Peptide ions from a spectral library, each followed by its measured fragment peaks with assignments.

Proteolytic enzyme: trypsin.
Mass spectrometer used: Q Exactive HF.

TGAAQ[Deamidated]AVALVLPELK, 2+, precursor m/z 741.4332
    101.07|0.093
    102.05|0.097 [imm E]
    120.08|0.882
    129.10|0.356 [y(1)-H2O]
    130.09|0.133 [y(1)-NH3]
    136.08|0.495
    138.05|0.427
    143.12|0.101
    147.11|0.232 [y(1)]
    155.08|0.126
    157.13|0.080
    159.08|0.310 [b(2)]
    159.09|0.139
    169.13|0.093
    171.11|0.124
    173.09|0.086
    173.13|0.093
    175.12|0.323
    183.15|0.148
    185.09|0.132
    185.13|0.172
    185.16|0.101
    187.14|0.166
    197.13|0.138
    199.11|0.093
    199.18|0.085
    200.10|0.078 [internal GAA]
    201.09|0.152
    201.12|0.189
    202.05|0.117
    211.14|0.136
    213.16|0.103
    215.14|0.165
    219.08|0.248
    227.10|0.186
    228.13|0.094
    229.12|0.137
    230.11|0.528 [b(3)]
    233.16|0.102
    243.13|0.090
    254.15|0.089
    256.13|0.089
    260.20|0.274 [y(2)]
    261.16|0.086
    272.12|0.163 [internal AAQ[Deamidated]]
    284.20|0.174 [internal VAL]
    285.19|0.077
    301.15|0.168 [b(4)]
    340.19|0.206 [internal LPE]
    412.18|0.131 [b(5)-H2O]
    430.19|0.092 [b(5)]
    481.31|0.142
    483.22|0.134 [b(6)-H2O]
    486.29|1.000 [y(4)]
    501.22|0.112 [b(6)]
    599.38|0.323 [y(5)]
    698.45|0.187 [y(6)]
    727.45|0.077
    728.45|0.106
    811.53|0.149 [y(7)]
    882.57|0.375 [y(8)]
    981.64|0.195 [y(9)]
    1052.68|0.187 [y(10)]
    1181.69|0.100
How sure: 0.99

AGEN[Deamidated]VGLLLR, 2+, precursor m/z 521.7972
    101.07|0.095 [a(2)]
    102.05|0.203 [imm E]
    112.08|0.075
    115.09|0.059
    120.08|1.000
    129.07|0.158 [b(2)]
    129.10|0.444
    130.09|0.186
    136.08|0.344
    143.08|0.096
    143.12|0.220
    147.11|0.259
    157.13|0.175
    158.09|0.088 [y(1)-NH3]
    159.08|0.065
    166.09|0.062
    169.13|0.071
    171.11|0.119
    173.13|0.126
    175.12|0.458 [y(1)]
    183.11|0.099
    183.15|0.098
    185.13|0.136
    185.16|0.146
    186.12|0.059
    187.07|0.168
    187.11|0.101
    187.14|0.067
    197.13|0.092
    199.18|0.127
    200.14|0.100
    201.12|0.151
    204.13|0.109
    211.14|0.061
    213.16|0.147
    215.14|0.126
    219.15|0.058
    228.13|0.098
    229.12|0.085
    233.16|0.200
    245.07|0.096
    258.11|0.064 [b(3)]
    260.20|0.091
    261.16|0.155
    271.18|0.063 [y(2)-NH3]
    274.19|0.064
    284.20|0.121 [internal GLL]
    288.20|0.106 [y(2)]
    299.06|0.126
    301.06|0.150
    302.10|0.109 [internal GEN[Deamidated]]
    373.13|0.131 [b(4)]
    401.28|0.105 [y(3)]
    503.27|0.102
    513.31|0.067
    571.39|0.645 [y(5)]
    659.37|0.060
    670.46|0.191 [y(6)]
    671.44|0.062
    717.40|0.075
    757.44|0.086
    785.49|0.220 [y(7)]
    815.49|0.058
    971.53|0.081
How sure: 0.99